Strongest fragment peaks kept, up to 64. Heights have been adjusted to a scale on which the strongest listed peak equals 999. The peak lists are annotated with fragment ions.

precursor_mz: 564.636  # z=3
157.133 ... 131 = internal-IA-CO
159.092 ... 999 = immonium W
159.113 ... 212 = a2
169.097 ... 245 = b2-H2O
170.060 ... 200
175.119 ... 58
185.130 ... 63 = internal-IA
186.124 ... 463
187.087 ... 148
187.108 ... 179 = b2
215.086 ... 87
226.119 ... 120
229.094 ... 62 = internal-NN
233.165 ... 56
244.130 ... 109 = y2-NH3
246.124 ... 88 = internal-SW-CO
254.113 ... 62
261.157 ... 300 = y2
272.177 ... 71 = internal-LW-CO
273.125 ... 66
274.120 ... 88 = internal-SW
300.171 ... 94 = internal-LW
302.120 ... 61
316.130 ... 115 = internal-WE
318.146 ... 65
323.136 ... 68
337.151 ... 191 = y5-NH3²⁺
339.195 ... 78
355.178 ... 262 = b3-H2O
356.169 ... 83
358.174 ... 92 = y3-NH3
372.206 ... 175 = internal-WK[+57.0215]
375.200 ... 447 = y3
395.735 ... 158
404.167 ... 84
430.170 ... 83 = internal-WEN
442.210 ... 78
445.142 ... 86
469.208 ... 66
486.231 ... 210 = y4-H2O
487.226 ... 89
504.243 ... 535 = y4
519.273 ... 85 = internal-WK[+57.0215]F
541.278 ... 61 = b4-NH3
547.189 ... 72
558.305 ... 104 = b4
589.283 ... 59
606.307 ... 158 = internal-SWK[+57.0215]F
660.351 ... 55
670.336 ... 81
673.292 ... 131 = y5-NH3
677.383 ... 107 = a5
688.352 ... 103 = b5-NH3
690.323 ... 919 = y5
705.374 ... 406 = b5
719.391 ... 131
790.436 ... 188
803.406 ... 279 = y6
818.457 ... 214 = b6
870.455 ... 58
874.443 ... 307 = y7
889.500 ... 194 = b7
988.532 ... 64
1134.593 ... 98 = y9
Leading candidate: VSWK[+57.0215]FIALWENNK
Conf.: favoured
Other possibilities: n/a

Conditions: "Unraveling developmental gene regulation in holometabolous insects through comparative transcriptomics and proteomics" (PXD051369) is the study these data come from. Origin (species): Bombyx mori. The sample: material: whole animal; time: egg, freshly laid (white); stage: egg. Protein cleavage by trypsin. For these measurements the instrument was Orbitrap Exploris 480 and fragmentation was done by HCD.